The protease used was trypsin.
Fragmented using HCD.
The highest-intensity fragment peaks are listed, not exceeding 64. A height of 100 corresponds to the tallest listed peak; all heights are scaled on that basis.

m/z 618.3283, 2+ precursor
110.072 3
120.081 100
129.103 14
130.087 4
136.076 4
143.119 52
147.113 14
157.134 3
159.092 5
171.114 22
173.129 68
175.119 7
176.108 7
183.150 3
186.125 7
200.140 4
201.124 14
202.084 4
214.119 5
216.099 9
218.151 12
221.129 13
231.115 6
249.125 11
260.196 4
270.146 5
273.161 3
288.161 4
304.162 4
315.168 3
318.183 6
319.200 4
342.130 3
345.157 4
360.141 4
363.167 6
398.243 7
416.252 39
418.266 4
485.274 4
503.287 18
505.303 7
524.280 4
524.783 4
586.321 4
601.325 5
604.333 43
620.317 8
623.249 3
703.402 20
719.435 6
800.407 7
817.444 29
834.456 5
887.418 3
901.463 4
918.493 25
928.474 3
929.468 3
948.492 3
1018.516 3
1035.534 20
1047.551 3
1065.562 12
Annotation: y1 +K (147.113), y2 +A (218.151), y4 +SL (418.266), y5 +S (505.303), y7 +TL (719.435), y8 +D (834.456), y9 +N (948.492), y10 +S (1035.534), b2 +SI (201.124), b3 +S (288.161), b10 (1018.516), y1-18 (129.103), y1-17 (130.087), y2-18 (200.140), y8-17 (817.444), b3-18 (270.146), b9-18 (887.418), a2 (173.129), int ISN (315.168)
Match: SISNDTLSSLAK (prob. 99%)
Elemental formula: C51H90N14O21 | Precursor error: +1.3 ppm | Observed mass: 1234.642 Da | Residues the ladder does not order: S1-I2, T6-L7, S9-L10
Probable second peptide in the scan: GIFTNVTSPTAK/2 at m/z 618.33, with b2 (171.114), b3 (318.183), y3 (319.200), y4 (416.252), y5 (503.287), y6 (604.333), y7 (703.402), y9 (918.493), y10 (1065.562)